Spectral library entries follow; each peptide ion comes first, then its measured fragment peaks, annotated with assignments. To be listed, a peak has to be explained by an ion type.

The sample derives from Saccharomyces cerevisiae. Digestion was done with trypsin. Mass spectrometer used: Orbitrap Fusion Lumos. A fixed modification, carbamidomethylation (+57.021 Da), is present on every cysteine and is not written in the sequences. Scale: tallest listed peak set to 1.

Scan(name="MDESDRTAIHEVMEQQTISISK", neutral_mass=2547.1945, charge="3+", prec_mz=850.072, peaks=[(201.123, 0.03, "internal-IS"), (216.134, 0.04, "y(2)-H2O"), (234.145, 0.24, "y(2)"), (247.075, 0.03, "b(2)"), (267.109, 0.05, "internal-HE"), (347.229, 0.07, "y(3)"), (366.177, 0.03, "internal-HEV"), (434.261, 0.25, "y(4)"), (547.346, 0.06, "y(5)"), (578.757, 0.42, "b(10)++"), (634.274, 0.03, "b(11)-H2O++"), (643.278, 1.00, "b(11)++"), (648.393, 0.11, "y(6)"), (692.812, 0.52, "b(12)++"), (758.332, 0.18, "b(13)++"), (759.425, 0.03, "y(7)-NH3"), (765.385, 0.13, "y(13)++"), (768.050, 0.07, "y(20)+++"), (776.452, 0.09, "y(7)"), (822.854, 0.24, "b(14)++"), (844.069, 0.16, "p-H2O+++"), (878.371, 0.03, "b(15)-NH3++"), (886.883, 0.21, "b(15)++"), (887.484, 0.05, "y(8)-NH3"), (904.510, 0.15, "y(8)"), (906.363, 0.13, "b(8)"), (942.406, 0.03, "b(16)-NH3++"), (950.912, 0.21, "b(16)++"), (991.451, 0.14, "a(9)"), (992.433, 0.18, "b(17)-H2O++"), (1001.436, 0.14, "b(17)++"), (1015.542, 0.03, "y(9)-H2O"), (1019.446, 0.71, "b(9)"), (1033.552, 0.25, "y(9)"), (1048.973, 0.07, "b(18)-H2O++"), (1057.978, 0.08, "b(18)++"), (1092.489, 0.15, "b(19)-H2O++"), (1101.494, 0.09, "b(19)++"), (1149.030, 0.06, "b(20)-H2O++"), (1151.571, 0.03, "y(20)++"), (1156.505, 0.12, "b(10)"), (1164.593, 0.43, "y(10)"), (1209.084, 0.04, "y(21)++"), (1263.661, 0.29, "y(11)"), (1285.548, 0.08, "b(11)"), (1384.616, 0.06, "b(12)"), (1392.703, 0.17, "y(12)"), (1515.657, 0.03, "b(13)"), (1644.699, 0.04, "b(14)")])
Conf.: secure

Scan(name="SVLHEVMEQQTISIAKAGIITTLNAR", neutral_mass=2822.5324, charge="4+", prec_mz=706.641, peaks=[(159.113, 0.08, "a(2)"), (173.128, 0.07, "internal-IS-CO"), (175.119, 0.09, "y(1)"), (187.144, 0.10, "internal-TI-CO"), (200.139, 0.11, "internal-AK"), (201.123, 0.09, "internal-IS"), (215.139, 0.09, "internal-TI"), (360.199, 0.14, "y(3)"), (370.245, 0.07, "internal-KAGI"), (437.251, 0.09, "b(4)"), (463.226, 0.10, "b(8)++"), (473.283, 0.21, "y(4)"), (527.255, 0.13, "b(9)++"), (566.293, 0.20, "b(5)"), (574.330, 0.42, "y(5)"), (579.353, 0.16, "y(11)++"), (591.284, 0.10, "b(10)++"), (614.872, 0.23, "y(12)++"), (632.803, 0.24, "b(11)-H2O++"), (641.808, 0.25, "b(11)++"), (665.361, 0.45, "b(6)"), (671.414, 0.12, "y(13)++"), (671.915, 0.13, "y(13)++ M+1"), (675.378, 0.86, "y(6)"), (702.137, 0.17, "p-H2O++++"), (702.388, 0.11, "p-NH3++++"), (714.930, 1.00, "y(14)++"), (771.472, 0.52, "y(15)++"), (788.462, 0.45, "y(7)"), (796.402, 0.39, "b(7)"), (813.490, 0.06, "y(16)-NH3++"), (821.995, 0.52, "y(16)++"), (877.515, 0.11, "y(17)-NH3++"), (886.024, 0.17, "y(17)++"), (925.444, 0.46, "b(8)"), (958.567, 0.47, "y(9)"), (962.003, 0.19, "b(18)++"), (1018.546, 0.11, "b(19)++"), (1029.604, 0.46, "y(10)"), (1053.502, 0.28, "b(9)"), (1157.698, 0.12, "y(11)"), (1181.560, 0.11, "b(10)"), (1228.734, 0.10, "y(12)"), (1264.597, 0.14, "b(11)-H2O"), (1282.607, 0.10, "b(11)")])
Conf.: secure